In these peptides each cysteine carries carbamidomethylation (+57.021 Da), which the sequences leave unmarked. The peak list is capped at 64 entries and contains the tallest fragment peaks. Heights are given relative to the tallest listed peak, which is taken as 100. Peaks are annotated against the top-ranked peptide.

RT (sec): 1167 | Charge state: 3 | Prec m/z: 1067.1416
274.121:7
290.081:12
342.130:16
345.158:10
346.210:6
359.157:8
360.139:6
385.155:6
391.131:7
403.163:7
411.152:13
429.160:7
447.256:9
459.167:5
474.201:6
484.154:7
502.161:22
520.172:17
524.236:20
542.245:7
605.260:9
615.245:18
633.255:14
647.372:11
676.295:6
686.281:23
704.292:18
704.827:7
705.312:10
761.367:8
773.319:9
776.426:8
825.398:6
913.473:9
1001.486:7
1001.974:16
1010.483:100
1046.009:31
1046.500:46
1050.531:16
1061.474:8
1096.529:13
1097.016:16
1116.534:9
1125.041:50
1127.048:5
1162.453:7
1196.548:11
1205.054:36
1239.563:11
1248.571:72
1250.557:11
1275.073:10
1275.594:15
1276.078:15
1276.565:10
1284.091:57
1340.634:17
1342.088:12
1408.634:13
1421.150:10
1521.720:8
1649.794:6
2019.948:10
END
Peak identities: 346.210 [y3], 447.256 [y4], 647.372 [y6], 776.426 [y7], 913.473 [y8], 1050.531 [y9], 1408.634 [y12], 704.827 [y12++], 1521.720 [y13], 761.367 [y13++], 1649.794 [y14], 825.398 [y14++], 2019.948 [y17], 1010.483 [y17++], 1046.009 [y18++], 1096.529 [y19++], 1125.041 [y20++], 1205.054 [y21++], 1248.571 [y22++], 1284.091 [y23++], 1340.634 [y24++], 360.139 [b3], 520.172 [b4], 633.255 [b5], 704.292 [b6], 1001.486 [y17-H2O++], 1001.974 [y17-NH3++], 1116.534 [y20-NH3++], 1196.548 [y21-NH3++], 1239.563 [y22-H2O++], 1275.073 [y23-H2O++], 342.130 [b3-H2O], 502.161 [b4-H2O], 615.245 [b5-H2O], 686.281 [b6-H2O], 773.319 [b7-H2O], 1162.453 [b11-H2O], 605.260 [a5], 676.295 [a6], 1061.474 [precursor-NH3+++], 274.121 [int(CL)], 290.081 [int(EC)], 345.158 [int(CLA)], 385.155 [int(ECL-H2O)], 391.131 [int(TEC)], 403.163 [int(ECL)], 474.201 [int(ECLA)]
Putative peptide: ETECLASCGTAPCLQINEDHHESLTQAK, 99%
Modified residues: only the fixed ones | Chemical formula: C129H207N39O50S3 | Monoisotopic mass: 3198.4016 Da | Intensity explained: 78% | Neutral mass: 3198.403 Da | Residues the ladder does not order: E1-E3, P12-L14, N17-D19, S23-L24, Q26-K28

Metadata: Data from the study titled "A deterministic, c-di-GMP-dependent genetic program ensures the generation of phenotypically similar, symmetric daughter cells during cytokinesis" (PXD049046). The sample was obtained from Myxococcus xanthus. Conditions of this sample: material: cells; treatment: biotin 100 µM and cephalexin 35 µg/ml; time: 4 h; medium: 1% CTT liquid medium; extract: streptavidin enrichment of biotinylated proteins, on-bead tryptic digest. Digestion: trypsin. Spectra from Orbitrap Exploris 480, fragmentation method HCD.